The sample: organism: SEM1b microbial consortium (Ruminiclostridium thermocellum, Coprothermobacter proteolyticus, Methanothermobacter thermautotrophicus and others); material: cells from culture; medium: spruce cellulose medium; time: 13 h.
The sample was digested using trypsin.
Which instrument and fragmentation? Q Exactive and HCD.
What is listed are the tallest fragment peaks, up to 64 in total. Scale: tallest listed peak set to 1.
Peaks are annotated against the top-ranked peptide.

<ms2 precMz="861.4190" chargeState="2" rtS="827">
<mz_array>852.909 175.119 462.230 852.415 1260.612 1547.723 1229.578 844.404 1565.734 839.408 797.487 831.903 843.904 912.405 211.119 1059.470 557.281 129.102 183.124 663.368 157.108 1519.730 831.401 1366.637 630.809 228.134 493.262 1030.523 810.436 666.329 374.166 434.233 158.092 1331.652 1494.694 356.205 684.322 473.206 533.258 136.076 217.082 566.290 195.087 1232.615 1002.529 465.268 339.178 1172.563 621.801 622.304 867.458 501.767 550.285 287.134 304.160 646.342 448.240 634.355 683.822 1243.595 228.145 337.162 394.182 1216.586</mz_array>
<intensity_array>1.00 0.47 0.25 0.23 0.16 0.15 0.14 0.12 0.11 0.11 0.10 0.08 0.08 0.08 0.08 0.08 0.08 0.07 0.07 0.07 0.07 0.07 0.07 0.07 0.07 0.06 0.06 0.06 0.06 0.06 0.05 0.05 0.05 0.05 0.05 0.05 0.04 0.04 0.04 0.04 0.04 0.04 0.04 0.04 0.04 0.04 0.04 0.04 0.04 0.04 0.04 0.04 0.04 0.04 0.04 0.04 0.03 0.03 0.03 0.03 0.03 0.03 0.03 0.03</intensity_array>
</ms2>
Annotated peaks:
| m/z | ion |
|---|---|
| 175.12 | y1 +R |
| 304.16 | y2 +E |
| 462.23 | y4 +AS |
| 912.41 | y8 |
| 1059.47 | y9 +F |
| 1172.56 | y10 +I |
| 1229.58 | y11 +G |
| 1366.64 | y12 +H |
| 683.82 | y12^2 |
| 1494.69 | y13 +Q |
| 1565.73 | y14 +A |
| 228.15 | b2 +RA |
| 356.21 | b3 +Q |
| 493.26 | b4 +H |
| 550.29 | b5 +G |
| 663.37 | b6 +I |
| 810.44 | b7 +F |
| 867.46 | b8 +G |
| 434.23 | b8^2 |
| 1030.52 | b9 +Y |
| 566.29 | b10^2 +T |
| 1260.61 | b11 +E |
| 630.81 | b11^2 |
| 1331.65 | b12 +A |
| 666.33 | b12^2 |
| 1547.72 | b14 +SE |
| 157.11 | y1-H2O |
| 158.09 | y1-NH3 |
| 287.13 | y2-NH3 |
| 374.17 | y3-NH3 |
| 211.12 | b2-NH3 |
| 339.18 | b3-NH3 |
| 533.26 | b5-NH3 |
| 646.34 | b6-NH3 |
| 557.28 | b10-H2O^2 |
| 1243.60 | b11-NH3 |
| 621.80 | b11-H2O^2 |
| 465.27 | a4 |
| 1002.53 | a9 |
| 1232.62 | a11 |
| 1519.73 | a14 |
| 852.42 | precursor-H2O^2 |
| 852.91 | precursor-NH3^2 |
| 195.09 | internal-HG |
| 217.08 | internal-SE |
| 337.16 | internal-AQH |
| 394.18 | internal-AQHG |
| 136.08 | immonium Y |
| 622.30 | b11-H2O^2 isotope |
| 684.32 | y12^2 isotope |
Top hit: RAQHGIFGYTEASER (confidence 0.99)
Modifications: none | Molecular formula: C74H112N24O24 | Intensity explained: 83% | Protein: cysteine-S-conjugate beta-lyase (Cthe_2800, A3DJ70) | Taxon: Acetivibrio thermocellus | Observed mass: 1720.823 Da | Order not shown by the fragments: none